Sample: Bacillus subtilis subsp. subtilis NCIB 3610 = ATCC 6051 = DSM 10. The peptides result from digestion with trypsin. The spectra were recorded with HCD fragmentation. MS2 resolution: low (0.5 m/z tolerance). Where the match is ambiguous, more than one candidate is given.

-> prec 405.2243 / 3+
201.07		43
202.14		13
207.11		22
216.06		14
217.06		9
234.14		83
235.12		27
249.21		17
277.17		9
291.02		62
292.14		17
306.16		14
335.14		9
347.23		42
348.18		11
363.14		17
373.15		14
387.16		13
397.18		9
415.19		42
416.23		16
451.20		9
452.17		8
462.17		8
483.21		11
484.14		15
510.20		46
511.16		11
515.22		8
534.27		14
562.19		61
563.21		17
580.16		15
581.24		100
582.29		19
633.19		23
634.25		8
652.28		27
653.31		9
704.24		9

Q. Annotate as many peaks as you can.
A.
ion	m/z
y2 +SK	234.14
y3 +I	347.23
y4 +Y	510.20
y5 +A	581.24
y5(2+)	291.02
y6 +A	652.28
b5	415.19
b6 +F	562.19
b7 +A	633.19
b8 +A	704.24
y2-18	216.06
b5-18	397.18
a5	387.16
b11(2+) or y11-18(2+)	534.27
b5 isotope	416.23
y4 isotope	511.16
y5 isotope	582.29
y6 isotope	653.31

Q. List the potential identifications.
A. KASAGFAAYISK (99%)

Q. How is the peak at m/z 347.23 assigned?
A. That peak, m/z 347.23, is y3: the last 3 residues (ISK), charge 1+.

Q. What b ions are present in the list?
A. b5, b6, b7 and b8.

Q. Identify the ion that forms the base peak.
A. The signal at m/z 581.24 corresponds to y5, namely the last 5 residues (AYISK), charge 1+.

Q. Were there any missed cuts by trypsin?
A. 1, on the C-terminal side of K1.